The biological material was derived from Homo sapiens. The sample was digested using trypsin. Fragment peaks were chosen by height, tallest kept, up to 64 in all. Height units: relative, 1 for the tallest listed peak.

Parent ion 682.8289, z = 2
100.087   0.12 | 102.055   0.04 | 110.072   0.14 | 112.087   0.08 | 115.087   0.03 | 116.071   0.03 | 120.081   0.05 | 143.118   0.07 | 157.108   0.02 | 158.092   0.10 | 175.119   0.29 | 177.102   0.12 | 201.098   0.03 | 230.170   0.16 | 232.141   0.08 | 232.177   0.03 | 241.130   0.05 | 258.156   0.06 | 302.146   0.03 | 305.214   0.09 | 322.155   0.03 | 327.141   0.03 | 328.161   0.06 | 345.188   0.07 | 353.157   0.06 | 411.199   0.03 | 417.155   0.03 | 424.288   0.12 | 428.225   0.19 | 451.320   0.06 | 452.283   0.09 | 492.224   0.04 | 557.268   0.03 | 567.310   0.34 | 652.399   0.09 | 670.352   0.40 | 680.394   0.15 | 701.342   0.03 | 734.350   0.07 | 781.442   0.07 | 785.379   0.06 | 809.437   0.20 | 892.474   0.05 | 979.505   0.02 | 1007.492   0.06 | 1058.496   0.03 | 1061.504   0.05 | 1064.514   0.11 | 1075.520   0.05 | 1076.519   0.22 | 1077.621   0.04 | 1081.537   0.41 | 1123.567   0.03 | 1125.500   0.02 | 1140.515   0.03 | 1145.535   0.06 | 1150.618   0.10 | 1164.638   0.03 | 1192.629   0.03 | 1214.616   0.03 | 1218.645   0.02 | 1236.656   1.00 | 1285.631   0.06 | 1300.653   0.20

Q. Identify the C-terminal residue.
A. That is arginine (R).

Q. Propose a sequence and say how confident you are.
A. [+304.2071]-FDIEM[+15.9949]SM[+15.9949]R
ID confidence: high

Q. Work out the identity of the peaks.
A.
y1	175.119
y2	322.155
b1	452.283
b2	567.310
b3	680.394
b4	809.437
y1-H2O	157.108
y1-NH3	158.092
y2-CH4SO	258.156
y3-CH4SO	345.188
y4-CH4SO	492.224
y6-CH4SO	734.350
b5-CH4SO	892.474
b6-CH4SO	979.505
a1	424.288
a3	652.399
a4	781.442
imm E	102.055
imm R-NH3	112.087
imm F	120.081
whole tag	305.214

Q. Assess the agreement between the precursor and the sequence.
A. Theory gives m/z 682.8291; the error is then -0.3 ppm.

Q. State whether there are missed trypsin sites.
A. The peptide contains none.